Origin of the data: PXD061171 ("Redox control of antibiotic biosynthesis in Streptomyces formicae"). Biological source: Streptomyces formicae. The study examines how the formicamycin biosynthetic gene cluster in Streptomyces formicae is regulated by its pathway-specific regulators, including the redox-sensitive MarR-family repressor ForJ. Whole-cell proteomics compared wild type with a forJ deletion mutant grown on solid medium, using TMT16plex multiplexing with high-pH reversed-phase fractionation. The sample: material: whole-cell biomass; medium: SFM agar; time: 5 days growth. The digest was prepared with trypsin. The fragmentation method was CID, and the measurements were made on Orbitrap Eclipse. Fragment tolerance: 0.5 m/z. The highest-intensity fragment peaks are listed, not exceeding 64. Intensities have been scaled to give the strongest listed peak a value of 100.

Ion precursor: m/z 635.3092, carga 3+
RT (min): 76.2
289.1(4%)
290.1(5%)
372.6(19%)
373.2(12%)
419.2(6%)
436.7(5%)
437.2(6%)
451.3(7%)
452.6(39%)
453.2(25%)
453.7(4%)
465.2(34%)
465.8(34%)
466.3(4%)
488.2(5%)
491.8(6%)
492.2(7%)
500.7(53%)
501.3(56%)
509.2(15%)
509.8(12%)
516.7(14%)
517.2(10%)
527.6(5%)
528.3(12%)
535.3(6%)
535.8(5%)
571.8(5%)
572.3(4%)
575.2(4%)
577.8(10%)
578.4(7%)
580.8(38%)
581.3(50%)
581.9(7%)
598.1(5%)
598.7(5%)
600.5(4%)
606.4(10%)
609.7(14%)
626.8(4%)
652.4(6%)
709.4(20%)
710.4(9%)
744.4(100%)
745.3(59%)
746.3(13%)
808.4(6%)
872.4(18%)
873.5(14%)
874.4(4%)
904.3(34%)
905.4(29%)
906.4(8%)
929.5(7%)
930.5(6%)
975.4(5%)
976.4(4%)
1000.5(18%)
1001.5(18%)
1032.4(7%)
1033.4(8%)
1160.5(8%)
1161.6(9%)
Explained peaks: 290.1 -> y2, 372.6 -> y6²⁺, 419.2 -> y3, 452.6 -> y7²⁺, 465.2 -> b6²⁺, 488.2 -> y8²⁺, 491.8 -> b7-H2O²⁺, 500.7 -> b7²⁺, 516.7 -> y9²⁺, 571.8 -> b8-H2O²⁺, 580.8 -> b8²⁺, 626.8 -> y11²⁺, 652.4 -> b3, 709.4 -> b4, 710.4 -> b4 13C, 744.4 -> y6, 745.3 -> y6 13C, 872.4 -> b5, 904.3 -> y7, 929.5 -> b6, 975.4 -> y8, 1000.5 -> b7, 1032.4 -> y9, 1160.5 -> b8
Leading candidate: (tmtpro)-FSLGYGAC(cam)PDLEDR
Chance of being right: 0.99
PTMs: a TMTpro tag on the N-terminus and carbamidomethylation on C8
Molecular formula: C77[13C]7H127N19[15N]2O27S
Theoretical neutral mass: 1902.9107 Da
Bonds covered: 8 of 13